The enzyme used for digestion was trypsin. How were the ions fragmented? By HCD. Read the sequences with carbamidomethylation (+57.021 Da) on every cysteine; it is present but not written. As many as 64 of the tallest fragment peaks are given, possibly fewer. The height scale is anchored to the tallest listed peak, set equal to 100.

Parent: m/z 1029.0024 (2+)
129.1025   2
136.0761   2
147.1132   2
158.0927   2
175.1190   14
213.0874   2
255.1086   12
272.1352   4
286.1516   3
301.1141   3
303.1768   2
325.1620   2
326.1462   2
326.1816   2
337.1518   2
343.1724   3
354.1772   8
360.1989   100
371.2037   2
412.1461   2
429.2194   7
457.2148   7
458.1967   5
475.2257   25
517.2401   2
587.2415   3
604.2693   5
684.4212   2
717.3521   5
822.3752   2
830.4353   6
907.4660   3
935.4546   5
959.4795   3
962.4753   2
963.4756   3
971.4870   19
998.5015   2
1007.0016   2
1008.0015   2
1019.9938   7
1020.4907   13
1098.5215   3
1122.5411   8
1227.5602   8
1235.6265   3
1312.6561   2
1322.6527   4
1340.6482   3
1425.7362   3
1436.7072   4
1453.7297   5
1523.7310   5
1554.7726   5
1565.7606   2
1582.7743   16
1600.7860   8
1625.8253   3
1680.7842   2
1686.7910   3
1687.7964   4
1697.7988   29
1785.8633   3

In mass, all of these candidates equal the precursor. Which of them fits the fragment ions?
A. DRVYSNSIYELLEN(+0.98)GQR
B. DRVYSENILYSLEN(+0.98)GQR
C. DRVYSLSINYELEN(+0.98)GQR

The answer is A, DRVYSNSIYELLEN(+0.98)GQR.

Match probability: 0.99
Labelled peaks:
immonium Y	136.0761
y1-NH3	158.0927
y1	175.1190
b2-NH3	255.1086
b2	272.1352
y2-NH3	286.1516
int. N(+0.98)GQ	301.1141
y2	303.1768
y3-NH3	343.1724
b3-NH3	354.1772
y3	360.1989
b3	371.2037
y4-H2O	457.2148
y4-NH3	458.1967
y4	475.2257
b4-NH3	517.2401
y5-NH3	587.2415
y5	604.2693
y6	717.3521
b7	822.3752
y7	830.4353
a8	907.4660
b8	935.4546
y8	959.4795
y16-H2O^2+	962.4753
y16^2+	971.4870
precursor-H2O^2+	1019.9938
precursor-NH3^2+	1020.4907
b9	1098.5215
y9	1122.5411
b10	1227.5602
y10	1235.6265
a11	1312.6561
y11	1322.6527
b11	1340.6482
a12	1425.7362
y12	1436.7072
b12	1453.7297
y13	1523.7310
a13	1554.7726
b13-NH3	1565.7606
b13	1582.7743
b14-NH3	1680.7842
y14	1686.7910
y14 M+1	1687.7964
b14	1697.7988
y15	1785.8633